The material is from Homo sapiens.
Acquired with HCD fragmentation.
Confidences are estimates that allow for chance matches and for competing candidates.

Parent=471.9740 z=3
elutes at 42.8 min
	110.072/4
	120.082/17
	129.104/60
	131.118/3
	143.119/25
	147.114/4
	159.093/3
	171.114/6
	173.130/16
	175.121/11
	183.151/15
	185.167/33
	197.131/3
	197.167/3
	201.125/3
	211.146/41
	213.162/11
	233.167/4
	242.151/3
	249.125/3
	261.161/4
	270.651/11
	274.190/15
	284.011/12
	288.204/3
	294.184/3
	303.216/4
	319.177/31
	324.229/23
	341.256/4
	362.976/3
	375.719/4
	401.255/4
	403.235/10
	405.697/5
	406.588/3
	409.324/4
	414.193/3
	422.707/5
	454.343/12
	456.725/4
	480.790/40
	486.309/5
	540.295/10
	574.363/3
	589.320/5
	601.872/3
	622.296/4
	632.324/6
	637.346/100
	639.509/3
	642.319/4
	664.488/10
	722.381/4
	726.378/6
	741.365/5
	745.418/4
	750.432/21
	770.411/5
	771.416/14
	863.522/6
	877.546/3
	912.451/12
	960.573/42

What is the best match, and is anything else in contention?
IVKLPLLPHEVR (0.99)

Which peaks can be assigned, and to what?
175.121 y1, 274.190 y2, 403.235 y3, 540.295 y4, 270.651 y4++, 637.346 y5, 319.177 y5++, 750.432 y6, 375.719 y6++, 863.522 y7, 960.573 y8, 480.790 y8++, 401.255 y10+++, 213.162 b2, 341.256 b3, 454.343 b4, 664.488 b6, 324.229 b3-NH3, 185.167 a2, 183.151 internal-LP-CO, 211.146 internal-LP, 110.072 imm. H